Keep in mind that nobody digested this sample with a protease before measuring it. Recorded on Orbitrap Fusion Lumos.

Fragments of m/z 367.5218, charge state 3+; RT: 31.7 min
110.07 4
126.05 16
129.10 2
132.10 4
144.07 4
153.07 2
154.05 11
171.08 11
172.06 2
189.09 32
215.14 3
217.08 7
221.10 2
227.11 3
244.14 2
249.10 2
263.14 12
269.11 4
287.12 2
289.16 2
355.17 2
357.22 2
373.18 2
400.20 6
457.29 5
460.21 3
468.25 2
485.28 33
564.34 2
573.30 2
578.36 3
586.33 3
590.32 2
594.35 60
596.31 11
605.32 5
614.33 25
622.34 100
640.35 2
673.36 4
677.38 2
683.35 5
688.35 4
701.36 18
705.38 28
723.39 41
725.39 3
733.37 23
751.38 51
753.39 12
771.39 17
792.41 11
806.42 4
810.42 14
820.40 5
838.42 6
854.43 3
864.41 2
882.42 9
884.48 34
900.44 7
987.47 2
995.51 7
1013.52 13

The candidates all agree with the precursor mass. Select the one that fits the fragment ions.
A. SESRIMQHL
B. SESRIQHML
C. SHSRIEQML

Selected: B, SESRIQHML. Series b and y, matched ions: 6 for A, 10 for B and 4 for C.

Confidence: 0.99
Labelled peaks: 110.07 [H immonium] | 132.10 [y1] | 189.09 [a2] | 217.08 [b2] | 263.14 [y2] | 355.17 [internal-ESR-H2O] | 357.22 [internal-SRI] | 373.18 [internal-ESR] | 400.20 [y3] | 460.21 [b4] | 485.28 [internal-SRIQ] | 573.30 [b5] | 673.36 [a6] | 683.35 [b6-H2O] | 701.36 [b6] | 810.42 [a7] | 820.40 [b7-H2O] | 838.42 [b7] | 884.48 [y7] | 995.51 [y8-H2O] | 1013.52 [y8]